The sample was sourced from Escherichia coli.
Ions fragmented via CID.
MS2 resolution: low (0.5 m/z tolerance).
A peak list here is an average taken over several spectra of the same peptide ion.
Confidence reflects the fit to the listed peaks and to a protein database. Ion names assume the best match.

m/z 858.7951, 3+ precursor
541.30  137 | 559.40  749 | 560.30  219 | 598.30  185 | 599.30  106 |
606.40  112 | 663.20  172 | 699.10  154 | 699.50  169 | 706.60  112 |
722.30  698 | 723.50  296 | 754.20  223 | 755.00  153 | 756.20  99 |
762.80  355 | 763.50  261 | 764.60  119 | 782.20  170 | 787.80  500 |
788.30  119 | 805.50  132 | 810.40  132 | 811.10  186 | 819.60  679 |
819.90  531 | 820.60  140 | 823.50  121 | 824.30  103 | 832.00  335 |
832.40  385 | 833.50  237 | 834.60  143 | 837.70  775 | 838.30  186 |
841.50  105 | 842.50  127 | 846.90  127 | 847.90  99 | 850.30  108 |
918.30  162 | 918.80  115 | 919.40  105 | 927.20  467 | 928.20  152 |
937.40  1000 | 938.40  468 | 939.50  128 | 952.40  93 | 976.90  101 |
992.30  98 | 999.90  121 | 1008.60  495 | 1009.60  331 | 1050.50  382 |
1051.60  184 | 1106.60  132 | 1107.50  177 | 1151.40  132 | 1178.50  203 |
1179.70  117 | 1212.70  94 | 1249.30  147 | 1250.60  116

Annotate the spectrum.
* 559.40 = y5
* 722.30 = y6 +Y
* 850.30 = y7 +Q
* 937.40 = y8 +S
* 1050.50 = y9 +L
* 1178.50 = y10 +Q
* 598.30 = b5
* 762.80 = b13(2+)
* 819.60 = b14(2+) +L
* 927.20 = b16(2+) +SQ
* 1008.60 = b17(2+) +Y
* 1106.60 = b19(2+) +PV
* 952.40 = b8-H2O
* 560.30 = y5 13C
* 938.40 = y8 13C
* 1051.60 = y9 13C
* 1179.70 = y10 13C

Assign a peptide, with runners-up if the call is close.
VDLNRPM[Oxidation]KEILAQLSQYPVSTR (confidence 99%)